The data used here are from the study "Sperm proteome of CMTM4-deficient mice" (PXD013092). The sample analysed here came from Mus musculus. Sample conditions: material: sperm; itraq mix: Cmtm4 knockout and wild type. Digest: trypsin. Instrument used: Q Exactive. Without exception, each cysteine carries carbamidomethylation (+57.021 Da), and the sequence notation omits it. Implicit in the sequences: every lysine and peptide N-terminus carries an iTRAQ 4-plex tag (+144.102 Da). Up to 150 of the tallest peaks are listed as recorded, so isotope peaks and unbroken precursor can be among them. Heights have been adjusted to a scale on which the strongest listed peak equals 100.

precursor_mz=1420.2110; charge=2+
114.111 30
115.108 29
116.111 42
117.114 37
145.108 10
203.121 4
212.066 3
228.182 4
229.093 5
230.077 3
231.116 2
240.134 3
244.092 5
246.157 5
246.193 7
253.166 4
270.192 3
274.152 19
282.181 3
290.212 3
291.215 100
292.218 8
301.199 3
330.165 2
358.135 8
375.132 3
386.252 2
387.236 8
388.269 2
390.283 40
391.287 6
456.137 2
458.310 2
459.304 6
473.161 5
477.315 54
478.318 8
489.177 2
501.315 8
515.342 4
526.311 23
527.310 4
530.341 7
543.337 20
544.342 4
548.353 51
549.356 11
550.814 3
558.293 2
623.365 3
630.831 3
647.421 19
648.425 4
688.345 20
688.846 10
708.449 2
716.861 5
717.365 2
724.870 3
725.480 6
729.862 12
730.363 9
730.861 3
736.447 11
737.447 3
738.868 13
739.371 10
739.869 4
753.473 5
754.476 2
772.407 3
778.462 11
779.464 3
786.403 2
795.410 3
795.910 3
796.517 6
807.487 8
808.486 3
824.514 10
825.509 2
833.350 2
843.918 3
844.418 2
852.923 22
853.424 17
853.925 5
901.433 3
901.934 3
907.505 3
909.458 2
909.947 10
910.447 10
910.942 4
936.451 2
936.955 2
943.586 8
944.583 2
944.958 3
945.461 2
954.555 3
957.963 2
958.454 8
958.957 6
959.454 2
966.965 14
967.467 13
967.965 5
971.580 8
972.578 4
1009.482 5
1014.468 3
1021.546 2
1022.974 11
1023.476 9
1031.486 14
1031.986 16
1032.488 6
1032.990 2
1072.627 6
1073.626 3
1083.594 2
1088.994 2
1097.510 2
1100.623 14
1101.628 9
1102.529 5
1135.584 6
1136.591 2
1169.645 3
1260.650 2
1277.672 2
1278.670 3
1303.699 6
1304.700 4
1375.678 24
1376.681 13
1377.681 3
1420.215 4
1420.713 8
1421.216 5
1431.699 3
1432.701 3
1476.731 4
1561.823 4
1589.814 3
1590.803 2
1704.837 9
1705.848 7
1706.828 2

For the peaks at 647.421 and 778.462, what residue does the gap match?
Gap 131.041: methionine (M), residue mass 131.040.

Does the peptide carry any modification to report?
No modifications to list.

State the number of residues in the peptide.
Peptide length = 22 residues.

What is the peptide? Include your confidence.
EIRPLAFECDTLDNNEMVASVK
Certainty: 99%
Competing matches: none close

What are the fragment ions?
291.215 = y1, 477.315 = y3, 548.353 = y4, 116.111 = tag reporter, 390.283 = y2, 117.114 = tag reporter, 114.111 = tag reporter, 115.108 = tag reporter, 1375.678 = b10, 526.311 = b3-17, 852.923 = b13^2+, 543.337 = b3, 274.152 = b1, 647.421 = y5, 853.424 = b13^2+ isotope, 1031.986 = b16^2+ isotope, 1100.623 = b8, 1031.486 = b16^2+, 966.965 = b15^2+, 1376.681 = b10 isotope, 967.467 = b15^2+ isotope, 738.868 = b11^2+, 729.862 = b11-18^2+, 778.462 = y6, 1022.974 = b16-17^2+, 549.356 = y4 isotope, 736.447 = b5-17, 909.947 = b14^2+, 739.371 = b11^2+ isotope, 910.447 = b14^2+ isotope, 145.108 = tag ion, 824.514 = b6, 1023.476 = b16-17^2+ isotope, 730.363 = b11-18^2+ isotope, 1704.837 = b13, 1101.628 = b8 isotope, 292.218 = y1 isotope, 387.236 = b2, 943.586 = a7, 1420.713 = prec^2+ isotope, 478.318 = y3 isotope, 807.487 = b6-17, 358.135 = int(NNE), 958.454 = b15-17^2+, 971.580 = b7, 530.341 = y4-18, 1705.848 = b13 isotope, 1072.627 = a8, 1032.488 = b16^2+ 2nd isotope, 391.287 = y2 isotope, 958.957 = b15-17^2+ isotope, 1135.584 = y9, 459.304 = y3-18, 796.517 = a6, 725.480 = a5, 753.473 = b5, 246.157 = a1, 967.965 = b15^2+ 2nd isotope, 853.925 = b13^2+ 2nd isotope, 229.093 = int(NN), 244.092 = int(NE), 473.161 = int(DNNE), 1421.216 = prec^2+ 2nd isotope, 1420.215 = prec^2+, 648.425 = y5 isotope, 544.342 = b3 isotope, 527.310 = b3-17 isotope, 1561.823 = a12, 515.342 = a3, 910.942 = b14^2+ 2nd isotope, 972.578 = b7 isotope, 1476.731 = b11, 203.121 = int(MV-28), 739.869 = b11^2+ 2nd isotope, 779.464 = y6 isotope, 230.077 = int(DN), 843.918 = b13-18^2+, 954.555 = b7-17, 1589.814 = b12, 282.181 = int(PLA), 901.433 = b14-17^2+, 901.934 = b14-17^2+ isotope, 907.505 = y7, 795.410 = b12^2+, 1377.681 = b10 2nd isotope, 737.447 = b5-17 isotope, 375.132 = int(NEM), 623.365 = b4-17, 795.910 = b12^2+ isotope, 730.861 = b11-18^2+ 2nd isotope, 808.486 = b6-17 isotope, 1073.626 = a8 isotope, 270.192 = int(IR), 957.963 = b15-18^2+, 959.454 = b15-17^2+ 2nd isotope, 1021.546 = y8, 754.476 = b5 isotope, 231.116 = int(MV), 1136.591 = y9 isotope, 489.177 = int(NNEM), 330.165 = int(DTL), 558.293 = int(PLAFE), 944.583 = a7 isotope, 786.403 = b12-18^2+, 1083.594 = b8-17, 1032.990 = b16^2+ 3rd isotope, 844.418 = b13-18^2+ isotope, 1260.650 = b9

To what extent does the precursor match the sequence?
Computed m/z 1420.2141, giving -2.1 ppm error.

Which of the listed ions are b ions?
b1, b2, b3, b5, b6, b7, b8, b9, b10, b11, b12, b13, b14, b15 and b16.